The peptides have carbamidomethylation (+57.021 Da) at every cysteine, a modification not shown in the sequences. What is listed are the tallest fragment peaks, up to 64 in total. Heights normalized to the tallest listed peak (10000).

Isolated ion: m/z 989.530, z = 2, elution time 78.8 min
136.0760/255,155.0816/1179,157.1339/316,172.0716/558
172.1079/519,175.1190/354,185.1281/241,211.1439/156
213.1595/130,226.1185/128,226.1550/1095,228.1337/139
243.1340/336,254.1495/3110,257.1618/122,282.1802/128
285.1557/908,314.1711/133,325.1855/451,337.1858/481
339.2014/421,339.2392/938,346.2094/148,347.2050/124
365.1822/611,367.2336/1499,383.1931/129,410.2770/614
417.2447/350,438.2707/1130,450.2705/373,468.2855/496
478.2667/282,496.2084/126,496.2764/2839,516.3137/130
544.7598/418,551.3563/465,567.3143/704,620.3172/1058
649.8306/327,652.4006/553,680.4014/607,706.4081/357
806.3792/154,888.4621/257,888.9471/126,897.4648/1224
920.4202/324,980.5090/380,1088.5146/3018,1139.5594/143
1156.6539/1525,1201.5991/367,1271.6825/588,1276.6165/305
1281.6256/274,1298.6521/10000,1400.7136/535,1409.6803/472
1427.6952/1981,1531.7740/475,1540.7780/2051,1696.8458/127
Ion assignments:
175.12,y1
347.21,y3
620.32,y6
806.38,y8
920.42,y9
1088.51,y11
544.76,y11^2
1201.60,y12
1298.65,y13
649.83,y13^2
1427.70,y14
1540.78,y15
897.46,y18^2
185.13,b2
282.18,b3
339.20,b4
438.27,b5
551.36,b6
680.40,b7
1281.63,y13-NH3
1409.68,y14-H2O
888.46,y18-H2O^2
888.95,y18-NH3^2
157.13,a2
410.28,a5
652.40,a7
980.51,precursor-H2O^2
155.08,internal PG
211.14,internal LP
213.16,internal VL
243.13,internal LE
254.15,internal PGV
367.23,internal LPGV
496.28,internal PGVLE
Matches:
* ALPGVLEPLPANADAMAATR, 0.99
PTMs: none
Matched intensity: 74%
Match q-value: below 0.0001
Order not shown by the fragments: A1-L2, P10-A11, A13-D14, A15-A17, A18-T19
Probably co-isolated: GNLYMEDPTTDLLVAGAAK, charge 2, m/z 989.99; its peaks: b2 172.07, b3 285.16, y4 346.21, y5 417.24, y6 516.31, y12 1156.65, y13 1271.68, y15 1531.77

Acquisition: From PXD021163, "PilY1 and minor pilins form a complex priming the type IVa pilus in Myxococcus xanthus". In terms of species, the sample is from Myxococcus xanthus DK 1622. The sample was digested using trypsin. The mass spectrometer used for acquisition was Q Exactive.